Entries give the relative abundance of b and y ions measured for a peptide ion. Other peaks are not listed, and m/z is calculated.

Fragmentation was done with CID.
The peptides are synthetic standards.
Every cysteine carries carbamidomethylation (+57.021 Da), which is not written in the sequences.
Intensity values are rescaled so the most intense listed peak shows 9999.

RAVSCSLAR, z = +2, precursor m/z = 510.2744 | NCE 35
(175.119,6430) "y1"
(228.146,714) "b2"
(327.214,1428) "b3"
(359.240,1428) "y3"
(387.700,1428) "b7(2+)"
(396.705,1428) "y7(2+)"
(414.246,1428) "b4"
(423.219,1428) "b8(2+)"
(432.224,4284) "y8(2+)"
(446.272,5000) "y4"
(574.277,2142) "b5"
(606.303,2142) "y5"
(661.309,3571) "b6"
(693.335,2856) "y6"
(774.393,7143) "b7"
(792.403,2856) "y7"
(845.430,9999) "b8"
(863.440,7143) "y8"

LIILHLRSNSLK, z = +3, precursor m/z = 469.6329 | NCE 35
(227.175,800) "b2"
(340.259,100) "b3"
(409.248,100) "y7(2+)"
(477.778,500) "y8(2+)"
(534.320,800) "y9(2+)"
(590.862,9999) "y10(2+)"
(630.893,100) "b11(2+)"
(647.404,1000) "y11(2+)"

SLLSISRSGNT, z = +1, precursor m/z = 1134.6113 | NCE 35
(401.239,400) "b4"
(514.324,300) "b5"
(534.263,300) "y5"
(601.356,200) "b6"
(621.295,500) "y6"
(734.379,700) "y7"
(757.457,4399) "b7"
(821.411,1000) "y8"
(844.489,700) "b8"
(901.510,700) "b9"
(934.495,700) "y9"
(1015.553,9999) "b10"
(1047.579,300) "y10"

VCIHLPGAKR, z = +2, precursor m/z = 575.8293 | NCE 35
(175.119,400) "y1"
(260.106,1100) "b2"
(303.214,100) "y2"
(373.190,400) "b3"
(374.251,200) "y3"
(389.738,1100) "y7(2+)"
(431.272,300) "y4"
(446.280,1700) "y8(2+)"
(488.773,100) "b9(2+)"
(510.249,2500) "b4"
(526.295,1300) "y9(2+)"
(528.325,9999) "y5"
(623.333,5200) "b5"
(641.409,3401) "y6"
(720.386,100) "b6"
(778.468,4099) "y7"
(848.445,200) "b8"
(891.552,1800) "y8"
(976.540,900) "b9"

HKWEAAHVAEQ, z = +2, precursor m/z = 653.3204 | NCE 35
(266.161,1400) "b2"
(276.119,300) "y2"
(347.156,600) "y3"
(430.712,500) "b7(2+)"
(446.225,800) "y4"
(452.240,500) "b3"
(480.246,1200) "b8(2+)"
(515.765,2199) "b9(2+)"
(520.743,200) "y9(2+)"
(580.286,9999) "b10(2+)"
(581.283,3899) "b4"
(583.283,1400) "y5"
(584.791,1800) "y10(2+)"
(723.357,1300) "b6"
(725.358,900) "y7"
(854.400,800) "y8"
(860.416,1600) "b7"
(959.485,2900) "b8"
(1030.522,1800) "b9"
(1040.480,4899) "y9"
(1159.564,1999) "b10"
(1168.575,200) "y10"